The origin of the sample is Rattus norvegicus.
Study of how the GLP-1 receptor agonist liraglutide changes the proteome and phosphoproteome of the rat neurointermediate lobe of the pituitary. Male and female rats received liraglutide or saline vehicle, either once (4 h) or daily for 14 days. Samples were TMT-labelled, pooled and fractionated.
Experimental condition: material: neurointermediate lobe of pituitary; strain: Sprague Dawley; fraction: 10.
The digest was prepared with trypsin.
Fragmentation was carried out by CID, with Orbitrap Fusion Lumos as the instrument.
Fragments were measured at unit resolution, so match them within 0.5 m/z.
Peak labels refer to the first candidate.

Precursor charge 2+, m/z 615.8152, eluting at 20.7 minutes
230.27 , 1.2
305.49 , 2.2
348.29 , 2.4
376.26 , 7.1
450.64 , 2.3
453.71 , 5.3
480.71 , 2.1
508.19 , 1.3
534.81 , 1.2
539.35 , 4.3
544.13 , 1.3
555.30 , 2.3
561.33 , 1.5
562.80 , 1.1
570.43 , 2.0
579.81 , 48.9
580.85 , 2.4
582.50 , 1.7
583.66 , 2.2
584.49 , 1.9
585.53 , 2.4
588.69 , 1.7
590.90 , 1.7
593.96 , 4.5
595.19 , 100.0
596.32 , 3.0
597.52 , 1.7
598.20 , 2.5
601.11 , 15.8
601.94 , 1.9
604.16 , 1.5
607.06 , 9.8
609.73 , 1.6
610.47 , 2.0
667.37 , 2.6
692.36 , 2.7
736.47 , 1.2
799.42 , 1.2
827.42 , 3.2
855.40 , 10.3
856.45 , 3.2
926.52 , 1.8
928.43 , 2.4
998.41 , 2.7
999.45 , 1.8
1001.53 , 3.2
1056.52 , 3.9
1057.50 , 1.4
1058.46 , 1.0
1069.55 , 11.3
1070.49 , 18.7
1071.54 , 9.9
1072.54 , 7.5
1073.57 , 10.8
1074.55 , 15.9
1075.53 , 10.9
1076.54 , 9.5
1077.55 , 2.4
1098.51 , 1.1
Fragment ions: a1 (348.29), b1 (376.26), b2 (539.35), prec-H2O^2+ (607.06), b4 (667.37), y6 (692.36), b5 (827.42), y7 (855.40), y7 M+1 (856.45), b6 (928.43), b7 (1056.52), b7 M+1 (1057.50)
Candidates, best first:
1. (tmtpro)-AYAGC(cam)TQR (probable, 90%)
Molecular formula: C45[13C]7H84N14[15N]2O16S
Error: +0.9 ppm
Intensity explained: 14%
Bond coverage: 6 of 7
Observed mass: 1229.616 Da